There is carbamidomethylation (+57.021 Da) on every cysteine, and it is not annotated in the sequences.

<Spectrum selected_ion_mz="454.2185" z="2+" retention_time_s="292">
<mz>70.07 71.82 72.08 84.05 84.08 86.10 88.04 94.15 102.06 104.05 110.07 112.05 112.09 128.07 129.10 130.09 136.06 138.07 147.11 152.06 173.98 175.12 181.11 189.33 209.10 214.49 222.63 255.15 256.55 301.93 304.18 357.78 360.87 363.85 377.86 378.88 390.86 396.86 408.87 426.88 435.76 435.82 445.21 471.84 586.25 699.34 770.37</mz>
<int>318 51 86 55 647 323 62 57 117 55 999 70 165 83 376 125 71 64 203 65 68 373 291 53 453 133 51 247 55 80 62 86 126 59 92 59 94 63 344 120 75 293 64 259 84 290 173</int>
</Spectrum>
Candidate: HALNCHR
Certainty: 0.95
Modifications: only the fixed ones
Share of listed intensity explained: 40%
Bond coverage: 4 of 6
Precursor neutral mass: 906.422 Da
Peak assignments:
- imm(L/I), 86.10
- imm(H), 110.07
- imm(R-NH3), 112.09
- y1+, 175.12
- a2+, 181.11
- b2+, 209.10
- b3-H2O+, 304.18
- parent-H2O++, 445.21
- y4+, 586.25
- y5+, 699.34
- y6+, 770.37

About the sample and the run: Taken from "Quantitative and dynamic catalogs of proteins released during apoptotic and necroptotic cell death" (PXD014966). Species: Homo sapiens. Recorded for this sample: treatment: vehicle (DMSO); time: 7 h; method: label-free. Digestion protease: trypsin. These are HCD spectra.